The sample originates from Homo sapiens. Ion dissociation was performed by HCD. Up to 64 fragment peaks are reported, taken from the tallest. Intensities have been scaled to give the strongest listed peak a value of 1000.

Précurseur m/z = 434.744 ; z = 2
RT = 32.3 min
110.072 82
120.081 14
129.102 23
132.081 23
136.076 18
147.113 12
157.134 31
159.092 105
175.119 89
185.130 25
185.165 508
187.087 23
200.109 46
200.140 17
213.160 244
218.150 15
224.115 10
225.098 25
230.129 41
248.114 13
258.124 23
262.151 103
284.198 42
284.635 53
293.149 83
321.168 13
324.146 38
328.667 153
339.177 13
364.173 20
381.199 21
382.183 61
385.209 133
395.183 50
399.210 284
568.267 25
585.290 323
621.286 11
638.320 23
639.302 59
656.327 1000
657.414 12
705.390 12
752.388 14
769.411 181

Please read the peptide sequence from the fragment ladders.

The neutral mass is 867.473 Da for the 2+ precursor at m/z 434.744.

Reading the y ions from the C-terminus, with water plus a proton (19.018) as the start:
y1 175.119: +156.101 = R
y2 262.151: +87.032 = S
y3 399.210: +137.059 = H
y4 585.290: +186.080 = W
y5 656.327: +71.037 = A
y6 769.411: +113.084 = L/I
How far from the last y ion to MH+? 99.07 = V

b ions, from the N-terminus, starting at a proton (1.007):
b2 213.160: +212.153 = a gap, perhaps L/I + V
b3 284.198: +71.038 = A

We match the spectrum to VLAWHSR, calculated mass 867.472 Da. These steps cannot tell L from I.

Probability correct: 99%
Matched peaks: imm H (110.072) | internal-LA-CO (157.134) | imm W (159.092) | y1 (175.119) | internal-LA (185.130) | a2 (185.165) | b2 (213.160) | internal-HS (225.098) | internal-AW-CO (230.129) | internal-AW (258.124) | y2 (262.151) | b3 (284.198) | y4-NH3²⁺ (284.635) | y4²⁺ (293.149) | internal-WH (324.146) | y5²⁺ (328.667) | y3-H2O (381.199) | y3-NH3 (382.183) | y6²⁺ (385.209) | internal-AWH (395.183) | y3 (399.210) | y4-NH3 (568.267) | y4 (585.290) | y5-H2O (638.320) | y5-NH3 (639.302) | y5 (656.327) | y6-NH3 (752.388) | y6 (769.411)